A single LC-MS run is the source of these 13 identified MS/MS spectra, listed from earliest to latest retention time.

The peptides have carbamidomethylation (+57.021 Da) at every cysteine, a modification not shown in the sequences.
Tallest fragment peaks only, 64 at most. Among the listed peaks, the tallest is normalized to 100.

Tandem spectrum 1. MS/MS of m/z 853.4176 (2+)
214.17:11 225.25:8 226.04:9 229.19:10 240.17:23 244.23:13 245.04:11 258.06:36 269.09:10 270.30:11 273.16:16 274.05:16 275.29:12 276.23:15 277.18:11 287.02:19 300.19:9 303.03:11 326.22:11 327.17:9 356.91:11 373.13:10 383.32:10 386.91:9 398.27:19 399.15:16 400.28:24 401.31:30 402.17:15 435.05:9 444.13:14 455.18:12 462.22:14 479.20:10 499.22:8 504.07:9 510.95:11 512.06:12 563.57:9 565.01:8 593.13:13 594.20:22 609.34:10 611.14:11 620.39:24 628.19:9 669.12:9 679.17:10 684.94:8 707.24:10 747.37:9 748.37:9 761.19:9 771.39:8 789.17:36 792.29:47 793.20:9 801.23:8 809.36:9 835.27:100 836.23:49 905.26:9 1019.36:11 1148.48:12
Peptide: GKTDGVENIGDGTSVEK
ID confidence: 99%
PTMs: none
Explained intensity: 22%
Fragment ions:
mz,ion
276.23,y2
462.22,y4
620.39,y6
792.29,y8
905.26,y9
1019.36,y10
1148.48,y11
287.02,b3
801.23,b8
258.06,y2-18
269.09,b3-18
793.20,y8 iso1

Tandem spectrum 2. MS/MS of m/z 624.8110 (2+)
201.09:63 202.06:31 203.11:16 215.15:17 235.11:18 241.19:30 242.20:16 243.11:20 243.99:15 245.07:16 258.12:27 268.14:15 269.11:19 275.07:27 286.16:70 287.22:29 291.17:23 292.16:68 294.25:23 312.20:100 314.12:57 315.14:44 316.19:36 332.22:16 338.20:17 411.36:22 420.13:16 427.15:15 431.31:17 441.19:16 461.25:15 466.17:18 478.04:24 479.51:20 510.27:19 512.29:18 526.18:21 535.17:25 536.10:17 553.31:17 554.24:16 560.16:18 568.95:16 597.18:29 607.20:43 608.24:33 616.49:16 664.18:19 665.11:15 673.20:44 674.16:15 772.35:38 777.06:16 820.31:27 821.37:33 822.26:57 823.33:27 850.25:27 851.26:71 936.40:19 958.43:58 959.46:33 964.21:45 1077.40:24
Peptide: TALLWEDESGK
ID confidence: 90%
PTMs: none
Explained intensity: 17%
Fragment ions:
mz,ion
291.17,y3
420.13,y4
535.17,y5
664.18,y6
850.25,y7
286.16,b3
958.43,b8
258.12,a3
268.14,b3-18 or y5^2+
959.46,b8 iso1

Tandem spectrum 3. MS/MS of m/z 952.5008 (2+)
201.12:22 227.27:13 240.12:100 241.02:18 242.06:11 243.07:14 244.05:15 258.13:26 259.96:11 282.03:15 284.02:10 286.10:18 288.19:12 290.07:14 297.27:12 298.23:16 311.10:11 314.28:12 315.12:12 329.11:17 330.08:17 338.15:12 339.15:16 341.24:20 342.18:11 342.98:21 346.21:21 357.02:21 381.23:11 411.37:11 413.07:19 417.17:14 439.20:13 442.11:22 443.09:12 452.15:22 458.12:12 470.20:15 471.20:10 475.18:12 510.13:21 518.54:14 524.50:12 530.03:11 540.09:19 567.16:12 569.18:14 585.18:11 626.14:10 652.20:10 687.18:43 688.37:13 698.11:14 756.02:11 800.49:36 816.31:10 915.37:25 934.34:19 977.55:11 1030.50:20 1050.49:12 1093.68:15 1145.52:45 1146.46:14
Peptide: ELGGLDILVNNAGEQHPK
ID confidence: 90%
PTMs: none
Explained intensity: 17%
Fragment ions:
mz,ion
244.05,y2
381.23,y3
1093.68,y10
243.07,b2
357.02,b4
470.20,b5
585.18,b6
282.03,b3-18
339.15,b4-18
452.15,b5-18
567.16,b6-18
329.11,a4

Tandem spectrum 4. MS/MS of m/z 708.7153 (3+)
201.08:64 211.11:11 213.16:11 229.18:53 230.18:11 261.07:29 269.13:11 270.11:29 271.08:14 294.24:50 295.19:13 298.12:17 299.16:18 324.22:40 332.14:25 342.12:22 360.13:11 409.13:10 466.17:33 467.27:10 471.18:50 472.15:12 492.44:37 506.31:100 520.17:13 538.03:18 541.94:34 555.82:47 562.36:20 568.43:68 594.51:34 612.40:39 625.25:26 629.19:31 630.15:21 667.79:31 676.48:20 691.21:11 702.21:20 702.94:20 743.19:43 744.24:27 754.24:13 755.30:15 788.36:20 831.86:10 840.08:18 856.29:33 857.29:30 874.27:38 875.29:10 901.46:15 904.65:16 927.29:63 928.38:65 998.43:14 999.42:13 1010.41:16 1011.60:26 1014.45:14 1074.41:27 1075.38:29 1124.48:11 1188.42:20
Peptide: MRQETLDHVLLYGPPGLGK
ID confidence: 99%
PTMs: none
Explained intensity: 34%
Fragment ions:
mz,ion
471.18,y5
568.43,y6
625.25,y7
788.36,y8
901.46,y9
1014.45,y10
874.27,b7
506.31,b8^2+
555.82,b9^2+
612.40,b10^2+
904.65,b16^2+
299.16,y3-18
270.11,b2-18
629.19,b5-17
856.29,b7-18
702.94,precursor-18^3+
472.15,y5 iso1
875.29,b7 iso1

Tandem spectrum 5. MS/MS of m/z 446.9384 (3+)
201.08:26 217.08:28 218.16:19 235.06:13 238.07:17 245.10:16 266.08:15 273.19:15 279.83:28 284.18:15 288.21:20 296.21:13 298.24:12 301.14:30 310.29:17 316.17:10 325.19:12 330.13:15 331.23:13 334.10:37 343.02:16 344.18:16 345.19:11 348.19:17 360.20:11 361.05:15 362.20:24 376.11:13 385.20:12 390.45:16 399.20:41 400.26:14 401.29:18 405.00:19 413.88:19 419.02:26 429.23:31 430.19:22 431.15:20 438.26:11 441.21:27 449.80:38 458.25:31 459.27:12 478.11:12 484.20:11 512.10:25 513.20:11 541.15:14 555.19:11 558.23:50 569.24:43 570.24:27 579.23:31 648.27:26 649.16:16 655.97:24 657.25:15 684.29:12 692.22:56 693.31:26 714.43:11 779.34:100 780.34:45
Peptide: TTLPVIGVPVQSK
ID confidence: 99%
PTMs: none
Explained intensity: 14%
Fragment ions:
mz,ion
362.20,y3
558.23,y5
657.25,y6
714.43,y7
569.24,y11^2+
316.17,b3
288.21,a3
512.10,b5 or y10^2+

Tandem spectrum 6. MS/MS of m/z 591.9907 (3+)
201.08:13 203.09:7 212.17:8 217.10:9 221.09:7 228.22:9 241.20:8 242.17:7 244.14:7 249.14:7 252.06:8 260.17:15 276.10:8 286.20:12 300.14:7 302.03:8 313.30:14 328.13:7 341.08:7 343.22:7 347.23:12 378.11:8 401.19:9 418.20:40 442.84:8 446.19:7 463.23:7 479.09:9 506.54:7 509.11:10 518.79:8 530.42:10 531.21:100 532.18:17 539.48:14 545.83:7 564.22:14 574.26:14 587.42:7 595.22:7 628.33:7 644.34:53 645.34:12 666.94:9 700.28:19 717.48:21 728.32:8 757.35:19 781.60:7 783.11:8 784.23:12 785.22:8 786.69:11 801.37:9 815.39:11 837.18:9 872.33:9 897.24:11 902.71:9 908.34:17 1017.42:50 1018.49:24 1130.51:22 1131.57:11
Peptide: AMLRDLTTDLIINER
ID confidence: 99%
PTMs: none
Explained intensity: 50%
Fragment ions:
mz,ion
418.20,y3
531.21,y4
644.34,y5
757.35,y6
872.33,y7
786.69,y13^2+
203.09,b2
700.28,b6
801.37,b7
1017.42,b9
509.11,b9^2+
1130.51,b10
442.84,b8-18^2+
401.19,b7^2+ or y3-17
532.18,y4 iso1
645.34,y5 iso1
1018.49,b9 iso1
1131.57,b10 iso1

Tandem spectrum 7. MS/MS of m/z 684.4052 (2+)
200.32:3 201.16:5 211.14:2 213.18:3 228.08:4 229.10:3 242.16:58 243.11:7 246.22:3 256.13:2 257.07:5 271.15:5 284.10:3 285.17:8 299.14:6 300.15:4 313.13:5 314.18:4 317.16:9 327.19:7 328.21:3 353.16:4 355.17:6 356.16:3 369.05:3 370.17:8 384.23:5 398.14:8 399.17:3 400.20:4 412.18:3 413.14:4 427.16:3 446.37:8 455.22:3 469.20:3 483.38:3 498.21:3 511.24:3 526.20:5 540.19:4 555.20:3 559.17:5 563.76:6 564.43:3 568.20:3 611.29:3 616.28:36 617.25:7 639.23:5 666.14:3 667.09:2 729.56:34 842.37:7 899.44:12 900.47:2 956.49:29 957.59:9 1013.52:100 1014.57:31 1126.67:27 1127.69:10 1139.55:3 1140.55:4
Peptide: AAVIGGGLLGLEAAR
ID confidence: 99%
PTMs: none
Explained intensity: 75%
Fragment ions:
mz,ion
246.22,y2
317.16,y3
559.17,y5
616.28,y6
729.56,y7
842.37,y8
899.44,y9
956.49,y10
1013.52,y11
1126.67,y12
563.76,y12^2+
242.16,b3
355.17,b4
412.18,b5
469.20,b6
526.20,b7
639.23,b8
228.08,y2-18
299.14,y3-18
327.19,a4
384.23,a5
611.29,a8
617.25,y6 iso1
900.47,y9 iso1
957.59,y10 iso1
1014.57,y11 iso1
1127.69,y12 iso1

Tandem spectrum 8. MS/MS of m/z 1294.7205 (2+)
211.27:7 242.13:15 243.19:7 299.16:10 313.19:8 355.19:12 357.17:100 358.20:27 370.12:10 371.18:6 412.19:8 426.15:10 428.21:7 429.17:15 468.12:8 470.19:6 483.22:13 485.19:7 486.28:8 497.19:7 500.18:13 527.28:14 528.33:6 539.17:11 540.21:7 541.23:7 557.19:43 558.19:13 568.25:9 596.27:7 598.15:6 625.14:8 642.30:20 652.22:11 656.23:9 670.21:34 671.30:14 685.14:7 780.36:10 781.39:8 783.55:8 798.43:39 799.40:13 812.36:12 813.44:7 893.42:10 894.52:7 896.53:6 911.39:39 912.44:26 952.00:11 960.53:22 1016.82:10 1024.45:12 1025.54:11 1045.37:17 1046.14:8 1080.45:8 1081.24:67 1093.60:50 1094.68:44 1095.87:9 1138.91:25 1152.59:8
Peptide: ALEDAGIQIIQVDEPALREGLPLK
ID confidence: 99%
PTMs: none
Explained intensity: 63%
Fragment ions:
mz,ion
357.17,y3
470.19,y4
527.28,y5
656.23,y6
812.36,y7
1093.60,y10
1016.82,y18^2+
1080.45,y20^2+
429.17,b4
500.18,b5
557.19,b6
670.21,b7
798.43,b8
911.39,b9
1024.45,b10
1152.59,b11
242.13,y2-18
539.17,b6-18
652.22,b7-18
780.36,b8-18
893.42,b9-18
642.30,a7
358.20,y3 iso1
528.33,y5 iso1
558.19,b6 iso1
671.30,b7 iso1
799.40,b8 iso1
813.44,y7 iso1
912.44,b9 iso1
1094.68,y10 iso1

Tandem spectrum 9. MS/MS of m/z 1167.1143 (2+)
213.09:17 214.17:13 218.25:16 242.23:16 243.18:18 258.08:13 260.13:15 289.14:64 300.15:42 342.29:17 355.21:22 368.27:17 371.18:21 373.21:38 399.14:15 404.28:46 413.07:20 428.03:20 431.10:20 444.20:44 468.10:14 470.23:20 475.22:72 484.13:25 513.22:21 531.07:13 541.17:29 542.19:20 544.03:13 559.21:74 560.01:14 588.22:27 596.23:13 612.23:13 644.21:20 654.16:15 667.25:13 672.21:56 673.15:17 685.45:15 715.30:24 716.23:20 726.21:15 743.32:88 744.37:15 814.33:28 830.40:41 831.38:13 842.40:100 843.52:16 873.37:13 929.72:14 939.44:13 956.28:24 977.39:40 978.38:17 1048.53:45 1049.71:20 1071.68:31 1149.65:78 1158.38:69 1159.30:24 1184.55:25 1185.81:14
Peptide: KMLADLAVNDLTAFNQLADAAK
ID confidence: 99%
PTMs: none
Explained intensity: 65%
Fragment ions:
mz,ion
289.14,y3
404.28,y4
475.22,y5
588.22,y6
830.40,y8
977.39,y9
1048.53,y10
1149.65,y11
260.13,b2
373.21,b3
444.20,b4
559.21,b5
672.21,b6
743.32,b7
842.40,b8
1071.68,b10
1184.55,b11
355.21,b3-18
541.17,b5-18
939.44,b9-17
715.30,a7
814.33,a8
1158.38,precursor-18^2+
560.01,b5 iso1
673.15,b6 iso1
744.37,b7 iso1
843.52,b8 iso1
978.38,y9 iso1
1049.71,y10 iso1

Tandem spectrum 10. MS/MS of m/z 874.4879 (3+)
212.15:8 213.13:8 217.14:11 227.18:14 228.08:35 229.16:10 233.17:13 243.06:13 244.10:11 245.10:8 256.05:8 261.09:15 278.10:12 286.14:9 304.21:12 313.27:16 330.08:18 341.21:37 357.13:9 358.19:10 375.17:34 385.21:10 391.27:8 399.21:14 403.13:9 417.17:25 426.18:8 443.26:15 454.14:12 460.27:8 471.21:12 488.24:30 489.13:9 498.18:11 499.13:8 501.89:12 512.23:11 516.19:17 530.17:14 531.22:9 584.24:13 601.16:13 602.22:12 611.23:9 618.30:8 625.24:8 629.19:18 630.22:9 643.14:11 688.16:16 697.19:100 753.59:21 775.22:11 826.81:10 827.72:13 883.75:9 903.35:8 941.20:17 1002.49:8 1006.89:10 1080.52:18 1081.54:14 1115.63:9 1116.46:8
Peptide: VSSELLINIFIPNTPLHDGAVIMK
ID confidence: 90%
PTMs: none
Explained intensity: 41%
Fragment ions:
mz,ion
278.10,y2
391.27,y3
618.30,y6
1080.52,y10
697.19,y13^2+
753.59,y14^2+
826.81,y15^2+
883.75,y16^2+
403.13,b4
516.19,b5
629.19,b6
1002.49,b18^2+
261.09,y2-17
256.05,b3-18
385.21,b4-18
498.18,b5-18
611.23,b6-18
375.17,a4
488.24,a5
630.22,b6 iso1
1081.54,y10 iso1

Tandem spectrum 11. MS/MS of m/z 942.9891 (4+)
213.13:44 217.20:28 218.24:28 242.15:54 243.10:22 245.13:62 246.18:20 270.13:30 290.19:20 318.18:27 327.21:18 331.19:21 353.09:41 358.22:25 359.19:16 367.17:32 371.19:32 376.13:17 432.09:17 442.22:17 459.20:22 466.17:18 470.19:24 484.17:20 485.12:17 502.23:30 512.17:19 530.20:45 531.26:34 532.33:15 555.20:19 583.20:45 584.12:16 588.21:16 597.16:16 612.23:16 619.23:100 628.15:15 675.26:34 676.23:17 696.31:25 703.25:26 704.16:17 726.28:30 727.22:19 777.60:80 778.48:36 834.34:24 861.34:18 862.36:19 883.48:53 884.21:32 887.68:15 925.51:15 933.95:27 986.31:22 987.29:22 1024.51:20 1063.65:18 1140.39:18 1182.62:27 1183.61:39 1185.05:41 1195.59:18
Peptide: AGLVELPQCLLNPGDTILVPDPGYPDYWSGVTLAK
ID confidence: 90%
PTMs: only the fixed ones
Explained intensity: 27%
Fragment ions:
mz,ion
218.24,y2
331.19,y3
432.09,y4
588.21,y6
675.26,y7
861.34,y8
1024.51,y9
777.60,y14^2+
883.48,y16^2+
1182.62,y22^2+
242.15,b3
470.19,b5
583.20,b6
442.22,a5
584.12,b6 iso1
676.23,y7 iso1

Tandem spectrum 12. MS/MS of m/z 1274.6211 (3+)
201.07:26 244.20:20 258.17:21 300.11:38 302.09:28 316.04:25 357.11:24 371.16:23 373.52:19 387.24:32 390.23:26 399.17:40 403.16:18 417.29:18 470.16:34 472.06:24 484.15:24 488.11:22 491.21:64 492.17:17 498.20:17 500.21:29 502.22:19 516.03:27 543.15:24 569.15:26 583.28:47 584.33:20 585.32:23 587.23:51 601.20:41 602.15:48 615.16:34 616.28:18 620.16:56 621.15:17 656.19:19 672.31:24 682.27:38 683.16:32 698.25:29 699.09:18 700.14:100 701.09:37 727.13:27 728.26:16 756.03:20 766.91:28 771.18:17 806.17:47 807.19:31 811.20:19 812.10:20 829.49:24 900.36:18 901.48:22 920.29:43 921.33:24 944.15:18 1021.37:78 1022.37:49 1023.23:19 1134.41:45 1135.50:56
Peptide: VTAEDALPFGTVLTLAATGSEMNPDSVITNWETNEK
ID confidence: 90%
PTMs: none
Explained intensity: 44%
Fragment ions:
mz,ion
390.23,y3
491.21,y4
620.16,y5
806.17,y6
920.29,y7
1021.37,y8
1134.41,y9
766.91,y13^2+
201.07,b2
516.03,b5
587.23,b6
700.14,b7
498.20,b5-18
569.15,b6-18
682.27,b7-18
488.11,a5
492.17,y4 iso1
621.15,y5 iso1
701.09,b7 iso1
807.19,y6 iso1
921.33,y7 iso1
1022.37,y8 iso1

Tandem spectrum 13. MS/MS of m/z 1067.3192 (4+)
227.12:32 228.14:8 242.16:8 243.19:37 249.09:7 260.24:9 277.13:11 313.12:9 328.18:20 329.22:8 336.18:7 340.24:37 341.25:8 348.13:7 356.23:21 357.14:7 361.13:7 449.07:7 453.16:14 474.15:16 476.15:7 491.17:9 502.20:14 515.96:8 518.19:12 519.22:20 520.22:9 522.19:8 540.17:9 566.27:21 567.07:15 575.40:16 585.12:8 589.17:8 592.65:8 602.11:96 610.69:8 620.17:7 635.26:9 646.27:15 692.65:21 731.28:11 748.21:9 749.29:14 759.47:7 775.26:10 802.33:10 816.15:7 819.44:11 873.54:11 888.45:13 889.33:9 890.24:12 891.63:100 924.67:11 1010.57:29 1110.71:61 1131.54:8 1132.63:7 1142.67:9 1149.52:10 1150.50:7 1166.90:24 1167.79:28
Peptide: AGNLYTQAASATAYLVPEILSIEEDKLQQFILEKEELK
ID confidence: 90%
PTMs: none
Explained intensity: 42%
Fragment ions:
mz,ion
260.24,y2
518.19,y4
646.27,y5
775.26,y6
888.45,y7
759.47,y12^2+
1166.90,y19^2+
891.63,y22^3+
243.19,b3
356.23,b4
519.22,b5
620.17,b6
748.21,b7
819.44,b8
890.24,b9
1149.52,b12
242.16,y2-18
502.20,b5-17
731.28,b7-17
802.33,b8-17
328.18,a4
491.17,a5
1131.54,b12-18 or y9-17
357.14,b4 iso1
520.22,b5 iso1
889.33,y7 iso1
1150.50,b12 iso1

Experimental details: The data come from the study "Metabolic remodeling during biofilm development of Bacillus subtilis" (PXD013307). Origin (species): Bacillus subtilis subsp. subtilis NCIB 3610 = ATCC 6051 = DSM 10. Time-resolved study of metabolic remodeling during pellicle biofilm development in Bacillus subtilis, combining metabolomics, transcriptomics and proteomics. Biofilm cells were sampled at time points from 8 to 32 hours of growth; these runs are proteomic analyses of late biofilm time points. Conditions of this sample: strain: NCIB 3610; material: pellicle biofilm cells; time: 28 h. The digesting enzyme was trypsin. Precursors were fragmented using HCD. Fragment m/z values are accurate only to about 0.5.